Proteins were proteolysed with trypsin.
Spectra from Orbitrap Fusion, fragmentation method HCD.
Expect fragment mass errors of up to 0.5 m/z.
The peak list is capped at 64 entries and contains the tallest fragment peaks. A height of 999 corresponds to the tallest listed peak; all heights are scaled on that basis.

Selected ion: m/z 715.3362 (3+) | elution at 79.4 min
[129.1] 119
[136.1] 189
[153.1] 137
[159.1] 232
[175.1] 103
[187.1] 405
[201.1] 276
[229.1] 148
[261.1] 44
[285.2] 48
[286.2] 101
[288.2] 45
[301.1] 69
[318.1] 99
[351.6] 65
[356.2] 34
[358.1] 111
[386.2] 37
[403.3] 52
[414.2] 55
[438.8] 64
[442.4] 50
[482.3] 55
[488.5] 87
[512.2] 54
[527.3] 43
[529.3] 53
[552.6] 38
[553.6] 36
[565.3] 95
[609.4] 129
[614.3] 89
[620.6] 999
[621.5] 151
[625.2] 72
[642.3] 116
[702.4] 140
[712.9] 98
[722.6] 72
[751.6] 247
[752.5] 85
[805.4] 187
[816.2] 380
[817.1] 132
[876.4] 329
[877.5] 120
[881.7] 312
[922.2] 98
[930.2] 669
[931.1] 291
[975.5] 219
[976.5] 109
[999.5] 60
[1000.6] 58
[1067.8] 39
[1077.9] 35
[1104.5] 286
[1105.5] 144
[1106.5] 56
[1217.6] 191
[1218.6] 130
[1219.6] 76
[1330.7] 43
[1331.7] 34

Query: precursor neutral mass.
Mass (neutral) 2142.987 Da, computed as (m/z − 1.00728) × 3.

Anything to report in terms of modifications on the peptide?
No.

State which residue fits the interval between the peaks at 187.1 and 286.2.
Spacing 99.1 -> valine (V), residue mass 99.1.

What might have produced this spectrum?
GEVPMEGNLLEVACHCSSLR, probability 0.99

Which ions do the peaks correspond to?
- 159.1: a2
- 175.1: y1
- 187.1: b2
- 286.2: b3
- 288.2: y2
- 351.6: y6^2+
- 403.3: y7^2+
- 438.8: y8^2+
- 482.3: y13^3+
- 488.5: y9^2+
- 552.6: y10^2+
- 565.3: y5
- 609.4: y11^2+
- 620.6: y17^3+
- 625.2: b6-18
- 702.4: y6
- 712.9: b14-18^2+
- 751.6: y14^2+
- 805.4: y7
- 816.2: y15^2+
- 876.4: y8
- 877.5: y8 isotope
- 881.7: y16^2+
- 930.2: y17^2+
- 975.5: y9
- 976.5: y9 isotope
- 1104.5: y10
- 1105.5: y10 isotope
- 1217.6: y11
- 1218.6: y11 isotope
- 1330.7: y12
- 1331.7: y12 isotope

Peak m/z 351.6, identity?
The ion y6^2+ accounts for m/z 351.6: the last 6 residues (HCSSLR), charge 2+.

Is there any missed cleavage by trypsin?
No missed cleavages.